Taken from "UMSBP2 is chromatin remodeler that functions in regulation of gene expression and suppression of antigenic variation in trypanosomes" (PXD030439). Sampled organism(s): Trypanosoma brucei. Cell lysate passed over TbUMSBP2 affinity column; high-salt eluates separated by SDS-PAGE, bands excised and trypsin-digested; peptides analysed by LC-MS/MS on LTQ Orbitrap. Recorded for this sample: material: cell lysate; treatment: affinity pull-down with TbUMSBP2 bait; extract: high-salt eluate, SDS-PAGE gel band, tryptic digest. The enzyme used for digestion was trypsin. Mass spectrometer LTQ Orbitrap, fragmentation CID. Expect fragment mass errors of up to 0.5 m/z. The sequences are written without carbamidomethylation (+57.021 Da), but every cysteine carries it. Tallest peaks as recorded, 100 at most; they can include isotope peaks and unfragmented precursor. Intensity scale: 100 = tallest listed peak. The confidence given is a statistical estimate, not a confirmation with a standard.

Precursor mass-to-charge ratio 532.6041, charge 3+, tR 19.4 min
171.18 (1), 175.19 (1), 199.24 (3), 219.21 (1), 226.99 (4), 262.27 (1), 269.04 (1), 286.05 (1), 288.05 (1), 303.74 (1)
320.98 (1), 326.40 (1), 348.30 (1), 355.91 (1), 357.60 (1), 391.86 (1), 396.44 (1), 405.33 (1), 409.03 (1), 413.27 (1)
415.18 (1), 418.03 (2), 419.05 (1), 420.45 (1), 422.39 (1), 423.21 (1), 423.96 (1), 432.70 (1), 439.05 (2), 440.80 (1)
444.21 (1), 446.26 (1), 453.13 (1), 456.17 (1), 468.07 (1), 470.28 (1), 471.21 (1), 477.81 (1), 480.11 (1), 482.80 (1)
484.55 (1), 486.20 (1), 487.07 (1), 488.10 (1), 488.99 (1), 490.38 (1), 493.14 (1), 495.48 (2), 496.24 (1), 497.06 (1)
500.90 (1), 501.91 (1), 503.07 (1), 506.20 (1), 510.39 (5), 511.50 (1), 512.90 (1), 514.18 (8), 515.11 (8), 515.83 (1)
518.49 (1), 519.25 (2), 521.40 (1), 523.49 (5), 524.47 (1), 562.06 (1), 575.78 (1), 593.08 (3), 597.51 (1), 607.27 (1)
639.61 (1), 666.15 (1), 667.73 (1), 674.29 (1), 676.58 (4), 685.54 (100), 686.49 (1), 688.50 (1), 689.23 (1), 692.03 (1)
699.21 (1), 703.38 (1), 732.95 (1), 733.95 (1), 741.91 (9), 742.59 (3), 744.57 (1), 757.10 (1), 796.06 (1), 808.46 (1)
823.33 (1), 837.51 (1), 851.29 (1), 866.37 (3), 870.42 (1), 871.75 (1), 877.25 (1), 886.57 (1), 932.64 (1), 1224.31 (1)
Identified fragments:
* 593.08 = y10++
* 685.54 = y12++
* 741.91 = y13++
* 226.99 = b2
* 676.58 = y12-H2O++
* 199.24 = a2
Assignment: IIGQTEDENKSFSK, possible, 60%; or other, possible, 40%
Observed mass: 1594.790 Da